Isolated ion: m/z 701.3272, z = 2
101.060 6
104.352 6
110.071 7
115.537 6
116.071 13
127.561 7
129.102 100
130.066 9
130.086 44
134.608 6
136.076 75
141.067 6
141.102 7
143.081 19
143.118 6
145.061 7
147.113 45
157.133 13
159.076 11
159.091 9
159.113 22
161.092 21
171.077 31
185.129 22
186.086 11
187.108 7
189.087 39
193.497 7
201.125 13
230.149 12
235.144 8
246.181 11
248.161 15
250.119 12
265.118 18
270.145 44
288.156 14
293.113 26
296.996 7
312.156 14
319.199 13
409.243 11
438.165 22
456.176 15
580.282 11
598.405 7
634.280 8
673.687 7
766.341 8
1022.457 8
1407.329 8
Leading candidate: TSVANYWNM(ox)ATK (confidence 99%)
Modifications: oxidation on M9
Molecular formula: C61H92N16O20S
Calculated mass: 1400.6395 Da
Intensity explained: 59%
Backbone bonds with an ion: 6 of 11
From protein: Uncharacterized protein (BG04_437, A0A0B6AEG4)
Organism: Priestia megaterium
Measured neutral mass: 1400.640 Da
Interpreted peaks:
- y1 +K, 147.113
- y2 +T, 248.161
- y3 +A, 319.199
- y5 +NM(ox), 580.282
- b2 +TS, 189.087
- b3 +V, 288.156
- y1-H2O, 129.102
- y1-NH3, 130.086
- y2-H2O, 230.149
- b2-H2O, 171.077
- b3-H2O, 270.145
- a2, 161.092
- internal SV-CO, 159.113
- internal AN, 186.086
- internal SV, 187.108
- imm(Y), 136.076
- imm(W), 159.091

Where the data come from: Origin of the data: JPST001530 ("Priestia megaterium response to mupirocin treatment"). Organism: Priestia megaterium NBRC 15308 = ATCC 14581. Sample conditions: strain: NBRC 15308 (ATCC 14581). Proteins were digested with trypsin. Instrument for these spectra: Q Exactive.